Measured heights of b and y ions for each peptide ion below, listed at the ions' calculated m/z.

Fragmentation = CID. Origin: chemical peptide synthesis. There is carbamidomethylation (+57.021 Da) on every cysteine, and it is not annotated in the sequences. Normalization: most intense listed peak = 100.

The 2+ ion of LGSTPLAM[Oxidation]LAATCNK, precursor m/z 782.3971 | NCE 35
258.145 ... 1 <b3>
261.156 ... 5 <y2>
359.193 ... 4 <b4>
421.186 ... 16 <y3>
456.245 ... 1 <b5>
462.717 ... 2 <y8 2+>
522.234 ... 40 <y4>
569.329 ... 4 <b6>
593.271 ... 39 <y5>
603.305 ... 75 <y11 2+>
640.366 ... 4 <b7>
653.828 ... 24 <y12 2+>
664.308 ... 28 <y6>
697.344 ... 5 <y13 2+>
725.855 ... 6 <y14 2+>
777.392 ... 3 <y7>
900.486 ... 5 <b9>
924.428 ... 29 <y8>
971.523 ... 10 <b10>
995.465 ... 28 <y9>
1042.560 ... 10 <b11>
1108.549 ... 9 <y10>
1143.608 ... 4 <b12>
1205.602 ... 100 <y11>
1303.638 ... 3 <b13>
1306.649 ... 2 <y12>
1417.681 ... 4 <b14>

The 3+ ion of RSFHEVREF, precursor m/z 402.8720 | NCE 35
166.086 ... 14 <y1>
244.140 ... 5 <b2>
264.638 ... 75 <b4 2+>
329.159 ... 67 <b5 2+>
340.174 ... 4 <y5 2+>
378.693 ... 11 <b6 2+>
391.209 ... 100 <b3>
408.704 ... 5 <y6 2+>
451.230 ... 18 <y3>
456.744 ... 7 <b7 2+>
482.238 ... 2 <y7 2+>
521.265 ... 16 <b8 2+>
525.754 ... 5 <y8 2+>
528.268 ... 42 <b4>
550.298 ... 75 <y4>
657.310 ... 7 <b5>
679.341 ... 81 <y5>

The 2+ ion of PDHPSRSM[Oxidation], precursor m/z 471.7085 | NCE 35
213.087 ... 2 <b2>
253.085 ... 3 <y2>
297.139 ... 4 <y5 2+>
350.146 ... 30 <b3>
365.669 ... 100 <y6 2+>
409.186 ... 2 <y3>
423.182 ... 8 <y7 2+>
447.199 ... 1 <b4>
496.218 ... 4 <y4>
593.271 ... 86 <y5>
690.332 ... 1 <b6>
730.330 ... 7 <y6>

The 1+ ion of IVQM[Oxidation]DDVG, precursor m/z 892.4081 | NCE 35
488.254 ... 4 <b4>
552.197 ... 3 <y5>
603.281 ... 5 <b5>
680.256 ... 15 <y6>
718.308 ... 18 <b6>
817.376 ... 100 <b7>

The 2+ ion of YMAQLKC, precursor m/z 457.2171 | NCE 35
179.048 ... 11 <y1>
295.111 ... 27 <b2>
307.143 ... 6 <y2>
310.165 ... 3 <y5 2+>
366.148 ... 9 <b3>
375.685 ... 9 <y6 2+>
420.228 ... 9 <y3>
494.207 ... 4 <b4>
548.286 ... 10 <y4>
607.291 ... 9 <b5>
619.323 ... 100 <y5>
735.386 ... 9 <b6>
750.364 ... 6 <y6>